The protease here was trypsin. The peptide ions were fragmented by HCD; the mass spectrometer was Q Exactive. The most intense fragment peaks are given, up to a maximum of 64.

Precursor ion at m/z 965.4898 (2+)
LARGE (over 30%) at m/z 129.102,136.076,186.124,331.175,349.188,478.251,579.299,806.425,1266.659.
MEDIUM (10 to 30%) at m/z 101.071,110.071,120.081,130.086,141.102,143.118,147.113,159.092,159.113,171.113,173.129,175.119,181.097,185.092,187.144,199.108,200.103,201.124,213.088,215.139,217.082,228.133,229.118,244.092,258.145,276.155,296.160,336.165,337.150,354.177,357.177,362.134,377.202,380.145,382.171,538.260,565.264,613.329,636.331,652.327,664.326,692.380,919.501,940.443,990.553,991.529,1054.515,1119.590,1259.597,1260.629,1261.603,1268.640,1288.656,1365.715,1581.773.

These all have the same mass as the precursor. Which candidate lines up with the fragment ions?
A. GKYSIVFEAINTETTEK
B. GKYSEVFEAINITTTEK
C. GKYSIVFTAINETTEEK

(B)
Matched b and y fragment ions: 7 for A, 18 for B and 5 for C.

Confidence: confident, 99%
Ions assigned: 147.113 y(1), 276.155 y(2), 377.202 y(3), 478.251 y(4), 579.299 y(5), 692.380 y(6), 806.425 y(7), 919.501 y(8), 990.553 y(9), 1119.590 y(10), 1266.659 y(11), 1365.715 y(12), 1581.773 y(14), 186.124 b(2), 349.188 b(3), 565.264 b(5), 664.326 b(6), 940.443 b(8), 129.102 y(1)-18, 130.086 y(1)-17, 258.145 y(2)-18, 331.175 b(3)-18, 636.331 a(6), 187.144 int IT-28, 201.124 int EV-28, 215.139 int IT, 217.082 int SE, 228.133 int IN, 229.118 int EV, 362.134 int YSE-18, 380.145 int YSE, 120.081 F immonium, 136.076 Y immonium